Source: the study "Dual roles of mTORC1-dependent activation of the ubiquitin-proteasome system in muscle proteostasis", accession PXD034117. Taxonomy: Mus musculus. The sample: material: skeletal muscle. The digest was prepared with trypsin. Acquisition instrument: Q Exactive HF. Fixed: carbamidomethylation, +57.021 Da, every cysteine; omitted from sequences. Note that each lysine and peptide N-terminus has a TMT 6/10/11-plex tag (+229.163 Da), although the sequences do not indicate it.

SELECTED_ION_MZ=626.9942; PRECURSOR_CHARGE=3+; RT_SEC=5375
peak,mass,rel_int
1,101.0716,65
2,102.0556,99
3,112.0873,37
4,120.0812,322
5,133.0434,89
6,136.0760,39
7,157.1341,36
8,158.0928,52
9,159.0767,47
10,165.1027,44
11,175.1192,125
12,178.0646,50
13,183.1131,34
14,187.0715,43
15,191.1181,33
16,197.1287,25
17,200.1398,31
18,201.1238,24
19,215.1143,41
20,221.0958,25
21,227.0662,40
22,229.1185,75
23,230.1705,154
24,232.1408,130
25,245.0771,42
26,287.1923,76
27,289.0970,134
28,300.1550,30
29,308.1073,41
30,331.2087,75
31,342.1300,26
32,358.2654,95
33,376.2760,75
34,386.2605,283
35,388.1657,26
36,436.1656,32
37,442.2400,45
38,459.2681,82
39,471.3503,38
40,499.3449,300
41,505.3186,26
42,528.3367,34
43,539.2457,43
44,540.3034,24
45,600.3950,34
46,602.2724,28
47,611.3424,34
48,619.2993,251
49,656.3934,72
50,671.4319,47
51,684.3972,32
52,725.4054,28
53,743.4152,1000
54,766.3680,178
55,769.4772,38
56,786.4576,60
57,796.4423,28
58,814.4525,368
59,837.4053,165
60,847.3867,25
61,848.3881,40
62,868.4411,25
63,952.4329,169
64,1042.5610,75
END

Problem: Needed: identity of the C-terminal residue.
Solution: That is arginine (R).

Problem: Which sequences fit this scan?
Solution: GVLEDALDAFCQVGR (almost certain, 99%)

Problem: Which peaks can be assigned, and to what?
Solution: imm. Q at 101.07; imm. E at 102.06; imm. R-NH3 at 112.09; imm. F at 120.08; imm. C(cam) at 133.04; y(1)-NH3 at 158.09; internal DA-CO at 159.08; y(1) at 175.12; internal DA at 187.07; internal LD-CO at 201.12; y(2)-NH3 at 215.11; internal ED-H2O at 227.07; internal LD at 229.12; intact tag at 230.17; y(2) at 232.14; internal ED at 245.08; b(1) at 287.19; internal CQ at 289.10; internal DAL at 300.16; internal FC at 308.11; y(3) at 331.21; a(2) at 358.27; b(2) at 386.26; internal CQV at 388.17; internal FCQ at 436.17; y(4)-NH3 at 442.24; y(4) at 459.27; a(3) at 471.35; b(3) at 499.34; y(5)-NH3 at 602.27; y(5) at 619.30; b(5)-H2O at 725.41; b(5) at 743.42; y(6) at 766.37; a(6) at 786.46; b(6)-H2O at 796.44; b(6) at 814.45; y(7) at 837.41; y(8) at 952.43; b(8) at 1042.56

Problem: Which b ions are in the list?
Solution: b1, b2, b3, b5, b6 and b8.

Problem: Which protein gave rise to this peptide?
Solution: Solute carrier family 35 member F6 (Slc35f6, Q8VE96), residues 244 to 258.

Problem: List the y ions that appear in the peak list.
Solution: y1, y2, y3, y4, y5, y6, y7 and y8.